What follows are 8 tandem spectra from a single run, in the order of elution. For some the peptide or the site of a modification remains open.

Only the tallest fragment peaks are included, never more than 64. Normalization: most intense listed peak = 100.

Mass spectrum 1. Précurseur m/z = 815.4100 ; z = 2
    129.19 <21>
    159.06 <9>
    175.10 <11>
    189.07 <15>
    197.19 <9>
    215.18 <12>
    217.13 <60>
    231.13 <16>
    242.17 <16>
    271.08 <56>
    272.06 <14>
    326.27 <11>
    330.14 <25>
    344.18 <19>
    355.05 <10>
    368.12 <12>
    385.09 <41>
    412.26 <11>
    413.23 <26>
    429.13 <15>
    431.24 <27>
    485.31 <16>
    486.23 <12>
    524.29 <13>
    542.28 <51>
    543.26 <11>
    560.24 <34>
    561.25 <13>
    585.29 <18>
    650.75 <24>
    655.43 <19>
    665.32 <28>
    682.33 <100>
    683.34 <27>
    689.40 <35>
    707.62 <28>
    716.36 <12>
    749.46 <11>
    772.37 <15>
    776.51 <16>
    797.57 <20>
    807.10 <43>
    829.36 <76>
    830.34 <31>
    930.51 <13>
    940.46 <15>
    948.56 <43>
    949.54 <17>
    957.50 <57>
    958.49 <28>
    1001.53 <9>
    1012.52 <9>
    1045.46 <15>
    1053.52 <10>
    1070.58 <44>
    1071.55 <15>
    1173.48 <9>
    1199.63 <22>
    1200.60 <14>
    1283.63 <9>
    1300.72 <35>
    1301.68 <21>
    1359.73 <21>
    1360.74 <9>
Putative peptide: SEITELKFPSINHD 99%
Elemental formula: C72H112N18O25
Error: +0.5 ppm
Cleavages seen: 10 of 13
Protein match: CTP synthase 1 (CTPS1, P17812)
Order taken from the database: S1-E2, S10-I11, H13-D14
Marked peaks: 271.08 = y2, 385.09 = y3, 585.29 = y5, 682.33 = y6, 829.36 = y7, 957.50 = y8, 1070.58 = y9, 1199.63 = y10, 1300.72 = y11, 650.75 = y11²⁺, 707.62 = y12²⁺, 217.13 = b2, 330.14 = b3, 431.24 = b4, 560.24 = b5, 948.56 = b8, 1045.46 = b9, 1359.73 = b12, 368.12 = y3-NH3, 665.32 = y6-NH3, 940.46 = y8-NH3, 1053.52 = y9-NH3, 1283.63 = y11-NH3, 413.23 = b4-H2O, 542.28 = b5-H2O, 655.43 = b6-H2O, 930.51 = b8-H2O, 189.07 = a2, 543.26 = b5-H2O isotope, 561.25 = b5 isotope, 683.34 = y6 isotope, 830.34 = y7 isotope, 949.54 = b8 isotope, 958.49 = y8 isotope, 1071.55 = y9 isotope, 1200.60 = y10 isotope, 1301.68 = y11 isotope, 1360.74 = b12 isotope

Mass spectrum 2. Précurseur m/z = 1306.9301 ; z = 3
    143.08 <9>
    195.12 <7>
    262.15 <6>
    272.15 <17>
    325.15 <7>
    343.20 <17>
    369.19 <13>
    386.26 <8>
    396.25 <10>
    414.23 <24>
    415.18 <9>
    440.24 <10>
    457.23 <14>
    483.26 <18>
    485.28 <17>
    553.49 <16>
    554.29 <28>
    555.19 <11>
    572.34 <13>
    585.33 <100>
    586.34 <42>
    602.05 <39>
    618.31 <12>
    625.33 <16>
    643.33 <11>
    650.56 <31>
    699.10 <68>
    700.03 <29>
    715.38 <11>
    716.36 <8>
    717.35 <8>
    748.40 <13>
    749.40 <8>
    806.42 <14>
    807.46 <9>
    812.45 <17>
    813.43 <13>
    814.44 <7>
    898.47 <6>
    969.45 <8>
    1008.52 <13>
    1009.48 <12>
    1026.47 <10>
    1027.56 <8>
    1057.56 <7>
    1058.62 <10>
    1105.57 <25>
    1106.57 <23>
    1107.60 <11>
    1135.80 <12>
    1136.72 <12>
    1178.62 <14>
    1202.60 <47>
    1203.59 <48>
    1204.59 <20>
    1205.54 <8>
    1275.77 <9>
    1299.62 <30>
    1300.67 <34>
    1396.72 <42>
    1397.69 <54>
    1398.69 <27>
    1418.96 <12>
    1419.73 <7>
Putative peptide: AAEAAASAYYNPGNPHNVYM(ox)PTSQPPPPPYYPPEDK isolated at M+1 80%
Marked peaks: 262.15 = y2, 585.33 = y5, 748.40 = y6, 1008.52 = y8, 1105.57 = y9, 553.49 = y9²⁺, 1202.60 = y10, 602.05 = y10²⁺, 1299.62 = y11, 650.56 = y11²⁺, 1396.72 = y12, 699.10 = y12²⁺, 143.08 = b2, 272.15 = b3, 343.20 = b4, 414.23 = b5, 485.28 = b6, 572.34 = b7, 643.33 = b8, 806.42 = b9, 969.45 = b10, 325.15 = b4-H2O, 396.25 = b5-H2O, 554.29 = b7-H2O, 625.33 = b8-H2O, 386.26 = a5, 1300.67 = precursor-H2O³⁺, 415.18 = b5 isotope, 555.19 = b7-H2O isotope, 586.34 = y5 isotope, 749.40 = y6 isotope, 807.46 = b9 isotope

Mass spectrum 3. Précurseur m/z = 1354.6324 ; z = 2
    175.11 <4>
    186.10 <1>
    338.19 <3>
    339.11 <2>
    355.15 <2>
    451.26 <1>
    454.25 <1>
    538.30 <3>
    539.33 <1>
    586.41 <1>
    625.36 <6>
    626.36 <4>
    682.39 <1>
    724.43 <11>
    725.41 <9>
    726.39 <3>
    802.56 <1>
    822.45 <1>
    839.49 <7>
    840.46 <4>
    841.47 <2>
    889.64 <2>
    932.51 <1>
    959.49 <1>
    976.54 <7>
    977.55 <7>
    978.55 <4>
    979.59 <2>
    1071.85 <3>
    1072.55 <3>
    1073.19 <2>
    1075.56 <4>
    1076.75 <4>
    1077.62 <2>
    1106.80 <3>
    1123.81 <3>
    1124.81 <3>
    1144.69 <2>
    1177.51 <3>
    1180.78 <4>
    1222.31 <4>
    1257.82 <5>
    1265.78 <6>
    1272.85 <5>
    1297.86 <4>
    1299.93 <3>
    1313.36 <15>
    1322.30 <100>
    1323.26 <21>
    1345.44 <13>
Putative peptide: ISM(ox)FCHVEPEQ(deam)VICVHDVSSIYR 50% or ISM(ox)FCHVEPEQVICVHDVSSIYR isolated at M+1 35%
Either deamidation, or the instrument picked a heavier isotope.
Protein match: CTP synthase 1 (CTPS1, P17812)
Marked peaks for the first candidate: 175.11 = y1, 338.19 = y2, 451.26 = y3, 538.30 = y4, 625.36 = y5, 724.43 = y6, 839.49 = y7, 976.54 = y8, 1075.56 = y9, 822.45 = y7-NH3, 959.49 = y8-NH3, 1345.44 = precursor-H2O²⁺, 840.46 = y7 isotope

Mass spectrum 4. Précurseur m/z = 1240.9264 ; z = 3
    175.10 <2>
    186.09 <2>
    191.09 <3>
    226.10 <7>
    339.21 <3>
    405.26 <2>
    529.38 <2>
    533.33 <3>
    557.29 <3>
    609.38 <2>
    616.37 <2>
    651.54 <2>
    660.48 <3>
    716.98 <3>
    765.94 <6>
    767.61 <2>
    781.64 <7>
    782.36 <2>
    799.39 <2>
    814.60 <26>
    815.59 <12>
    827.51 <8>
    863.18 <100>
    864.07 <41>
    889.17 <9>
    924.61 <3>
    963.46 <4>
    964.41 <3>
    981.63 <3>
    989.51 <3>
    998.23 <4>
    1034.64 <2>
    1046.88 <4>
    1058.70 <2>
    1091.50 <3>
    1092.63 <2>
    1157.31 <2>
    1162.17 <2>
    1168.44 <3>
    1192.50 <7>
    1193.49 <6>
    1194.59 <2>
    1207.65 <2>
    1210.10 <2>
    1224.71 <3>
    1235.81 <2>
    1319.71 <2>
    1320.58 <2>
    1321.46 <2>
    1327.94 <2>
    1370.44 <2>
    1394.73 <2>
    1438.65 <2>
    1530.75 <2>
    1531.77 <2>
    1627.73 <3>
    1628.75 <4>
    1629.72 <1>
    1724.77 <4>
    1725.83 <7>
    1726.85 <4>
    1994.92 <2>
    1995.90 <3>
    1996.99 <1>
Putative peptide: AFPQLGGRPGPEGEGSLESQPPPLQTQACPESSCLR 90%
Elemental formula: C158H250N46O54S2
Error: -2.6 ppm
Cleavages seen: 9 of 35
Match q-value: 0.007
Protein match: Protein HEXIM1 (HEXIM1, O94992)
Order taken from the database: A1-F2, P3-L5, G6-R8, P11-E12, G13-Q20, P22-L35
Marked peaks: 175.10 = y1, 1168.44 = y34³⁺, 557.29 = b5, 827.51 = b8, 924.61 = b9, 981.63 = b10, 1207.65 = b12, 1994.92 = b20, 998.23 = b20²⁺, 1046.88 = b21²⁺, 1438.65 = y28-H2O²⁺, 963.46 = b10-H2O, 191.09 = a2

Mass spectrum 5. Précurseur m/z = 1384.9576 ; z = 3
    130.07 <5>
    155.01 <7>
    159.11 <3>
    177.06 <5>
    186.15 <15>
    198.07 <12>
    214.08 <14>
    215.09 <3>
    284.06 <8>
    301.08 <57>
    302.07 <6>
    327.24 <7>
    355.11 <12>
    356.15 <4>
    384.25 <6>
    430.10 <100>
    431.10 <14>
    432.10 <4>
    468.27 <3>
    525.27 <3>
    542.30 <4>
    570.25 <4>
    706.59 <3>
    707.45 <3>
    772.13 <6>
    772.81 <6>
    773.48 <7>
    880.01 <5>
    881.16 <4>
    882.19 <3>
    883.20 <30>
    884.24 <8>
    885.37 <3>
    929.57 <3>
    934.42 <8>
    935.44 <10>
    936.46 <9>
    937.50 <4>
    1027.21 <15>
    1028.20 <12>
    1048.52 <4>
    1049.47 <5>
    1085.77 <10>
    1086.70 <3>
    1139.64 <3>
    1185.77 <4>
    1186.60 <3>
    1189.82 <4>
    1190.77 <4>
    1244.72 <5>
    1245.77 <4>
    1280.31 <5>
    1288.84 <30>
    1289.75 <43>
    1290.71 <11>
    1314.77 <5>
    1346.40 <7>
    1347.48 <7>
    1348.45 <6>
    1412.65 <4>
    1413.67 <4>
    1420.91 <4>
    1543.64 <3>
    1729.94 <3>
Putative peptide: NVLGWQDANSTEFDPTTSHPVVVDMPEHNPGQ(deam)MGGTMR 30% or NVLGWQDANSTEFDPTTSHPVVVDMPEHN(deam)PGQMGGTMR 5%
Localization is not certain.
Marked peaks for the first candidate: 935.44 = y9, 468.27 = y9²⁺, 1049.47 = y10, 525.27 = y10²⁺, 1412.65 = y13, 1543.64 = y14, 1027.21 = y19²⁺, 1288.84 = y24²⁺, 1346.40 = y25²⁺, 214.08 = b2, 327.24 = b3, 384.25 = b4, 570.25 = b5, 1085.77 = b10, 186.15 = a2, 542.30 = a5, 159.11 = imm W, 1086.70 = b10 isotope

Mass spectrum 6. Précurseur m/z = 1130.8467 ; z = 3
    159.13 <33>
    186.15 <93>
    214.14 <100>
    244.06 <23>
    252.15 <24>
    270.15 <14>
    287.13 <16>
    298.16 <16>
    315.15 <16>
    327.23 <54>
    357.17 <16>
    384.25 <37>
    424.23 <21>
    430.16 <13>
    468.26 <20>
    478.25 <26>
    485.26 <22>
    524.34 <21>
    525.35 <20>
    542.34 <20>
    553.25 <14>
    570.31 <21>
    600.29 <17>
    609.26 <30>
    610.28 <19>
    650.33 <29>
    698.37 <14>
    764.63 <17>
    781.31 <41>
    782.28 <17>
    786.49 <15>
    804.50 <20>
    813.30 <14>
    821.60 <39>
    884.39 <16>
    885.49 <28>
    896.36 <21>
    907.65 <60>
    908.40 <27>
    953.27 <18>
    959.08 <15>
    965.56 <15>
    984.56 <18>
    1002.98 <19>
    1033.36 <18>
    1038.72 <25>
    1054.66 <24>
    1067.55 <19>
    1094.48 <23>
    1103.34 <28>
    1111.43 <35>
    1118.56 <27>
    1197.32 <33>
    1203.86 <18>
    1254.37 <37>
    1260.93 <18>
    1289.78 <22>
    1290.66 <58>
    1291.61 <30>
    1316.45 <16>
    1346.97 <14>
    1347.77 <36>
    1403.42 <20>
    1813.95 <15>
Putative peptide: NVLGWQDANSTEFDPTTSHPVVVDMPEHNPG 99%
Elemental formula: C147H216N40O51S
Error: -2.2 ppm
Cleavages seen: 19 of 30
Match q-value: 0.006
Protein match: CTP synthase 1 (CTPS1, P17812)
Order taken from the database: N1-V2, S10-T11, F13-D14, P15-H19, P20-V21, N29-G31
Marked peaks: 287.13 = y3, 424.23 = y4, 553.25 = y5, 650.33 = y6, 781.31 = y7, 896.36 = y8, 1094.48 = y10, 1290.66 = y12, 1813.95 = y17, 907.65 = y17²⁺, 1038.72 = y19²⁺, 1103.34 = y20²⁺, 1197.32 = y22²⁺, 1254.37 = y23²⁺, 1289.78 = y24²⁺, 1346.97 = y25²⁺, 214.14 = b2, 327.23 = b3, 384.25 = b4, 570.31 = b5, 698.37 = b6, 813.30 = b7, 884.39 = b8, 270.15 = y3-NH3, 1067.55 = b10-H2O, 186.15 = a2, 542.34 = a5, 159.13 = imm W, 782.28 = y7 isotope, 1291.61 = y12 isotope

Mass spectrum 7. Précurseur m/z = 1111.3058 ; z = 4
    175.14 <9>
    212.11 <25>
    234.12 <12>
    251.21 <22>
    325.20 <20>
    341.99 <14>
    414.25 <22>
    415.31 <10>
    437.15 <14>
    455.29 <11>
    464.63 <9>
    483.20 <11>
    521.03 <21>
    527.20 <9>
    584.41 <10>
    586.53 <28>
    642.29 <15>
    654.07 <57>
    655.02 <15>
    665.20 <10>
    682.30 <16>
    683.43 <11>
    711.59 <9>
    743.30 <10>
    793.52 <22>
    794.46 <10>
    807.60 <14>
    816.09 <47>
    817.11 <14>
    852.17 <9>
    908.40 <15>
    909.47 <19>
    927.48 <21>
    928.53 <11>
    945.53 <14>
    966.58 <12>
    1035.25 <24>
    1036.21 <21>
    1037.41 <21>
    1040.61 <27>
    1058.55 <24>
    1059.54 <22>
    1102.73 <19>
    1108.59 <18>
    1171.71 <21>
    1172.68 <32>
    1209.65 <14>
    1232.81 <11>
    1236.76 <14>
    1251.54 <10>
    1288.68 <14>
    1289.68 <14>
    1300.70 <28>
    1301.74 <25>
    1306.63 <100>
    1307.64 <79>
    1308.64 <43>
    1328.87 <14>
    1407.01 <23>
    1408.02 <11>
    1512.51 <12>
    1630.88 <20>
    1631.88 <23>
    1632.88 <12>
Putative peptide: IHYLDTTTLIEPAPRYPSPPM(ox)GSVSAPNLPTAEDNLEYVR isolated at M+1 80% or IHYLDTTTLIEPAPRYPSPPM(ox)GSVSAPN(deam)LPTAEDNLEYVR 5%
Either deamidation, or the instrument picked a heavier isotope.
Protein match: Crk-like protein (CRKL, P46109)
Marked peaks for the first candidate: 175.14 = y1, 437.15 = y3, 793.52 = y6, 908.40 = y7, 1108.59 = y9, 1209.65 = y10, 1306.63 = y11, 654.07 = y11²⁺, 1630.88 = y14, 816.09 = y14²⁺, 251.21 = b2, 414.25 = b3, 527.20 = b4, 642.29 = b5, 743.30 = b6, 945.53 = b8, 1058.55 = b9, 1171.71 = b10, 586.53 = b10²⁺, 1300.70 = b11, 1035.25 = b18²⁺, 1288.68 = y11-H2O, 1289.68 = y11-NH3, 927.48 = b8-H2O, 1040.61 = b9-H2O, 794.46 = y6 isotope, 928.53 = b8-H2O isotope, 1301.74 = b11 isotope, 1307.64 = y11 isotope, 1631.88 = y14 isotope

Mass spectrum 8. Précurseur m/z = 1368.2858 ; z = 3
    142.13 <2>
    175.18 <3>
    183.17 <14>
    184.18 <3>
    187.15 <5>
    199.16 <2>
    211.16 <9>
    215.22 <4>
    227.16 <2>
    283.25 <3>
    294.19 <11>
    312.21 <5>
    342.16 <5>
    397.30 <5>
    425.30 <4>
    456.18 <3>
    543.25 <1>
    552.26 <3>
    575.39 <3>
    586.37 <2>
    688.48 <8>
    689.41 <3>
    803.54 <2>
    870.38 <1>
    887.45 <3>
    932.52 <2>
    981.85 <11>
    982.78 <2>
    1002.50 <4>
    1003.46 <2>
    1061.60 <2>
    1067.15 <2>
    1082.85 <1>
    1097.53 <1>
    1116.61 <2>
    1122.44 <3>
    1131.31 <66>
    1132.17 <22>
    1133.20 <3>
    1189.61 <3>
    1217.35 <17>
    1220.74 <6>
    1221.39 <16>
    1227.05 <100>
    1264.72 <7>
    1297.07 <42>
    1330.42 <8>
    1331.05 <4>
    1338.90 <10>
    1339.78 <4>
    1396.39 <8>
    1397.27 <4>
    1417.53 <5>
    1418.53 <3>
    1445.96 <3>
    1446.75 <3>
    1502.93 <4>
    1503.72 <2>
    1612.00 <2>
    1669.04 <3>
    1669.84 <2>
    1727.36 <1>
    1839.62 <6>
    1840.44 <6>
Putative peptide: LTPLPEDNSMNVDQDGDPSDRMEVQ(deam)EQEEDISSLIR 25% or LTPLPEDNSMNVDQ(deam)DGDPSDRMEVQEQEEDISSLIR 20% or LTPLPEDNSMN(deam)VDQDGDPSDRMEVQEQEEDISSLIR 10% or LTPLPEDN(deam)SMNVDQDGDPSDRMEVQEQEEDISSLIR 10%
Localization is not certain.
Marked peaks for the first candidate: 175.18 = y1, 575.39 = y5, 688.48 = y6, 803.54 = y7, 932.52 = y8, 1061.60 = y9, 1189.61 = y10, 981.85 = y16²⁺, 1131.31 = y19²⁺, 1217.35 = y21²⁺, 1338.90 = y23²⁺, 1396.39 = y24²⁺, 1002.50 = y26³⁺, 1227.05 = y32³⁺, 1264.72 = y33³⁺, 1297.07 = y34³⁺, 215.22 = b2, 312.21 = b3, 425.30 = b4, 294.19 = b3-H2O, 187.15 = a2, 397.30 = a4, 1330.42 = y23-H2O²⁺ or y23-NH3²⁺, 689.41 = y6 isotope

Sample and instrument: In terms of species, the sample is from Homo sapiens. The study asks which proteins associate with the CTP synthetase CTPS1. GFP-tagged CTPS1 or GFP alone was stably expressed in CTPS1-knockout HEK293T cells and pulled down with anti-GFP beads for interactor identification by LC-MS/MS, with four independent samples per bait. Sample conditions: strain: HEK293T; material: cells; extract: GFP-Trap immunoprecipitate, on-bead tryptic digest. Peptides were generated by digestion with trypsin. Fragmentation by HCD; spectra measured on Orbitrap Fusion. Expect fragment mass errors of up to 0.5 m/z.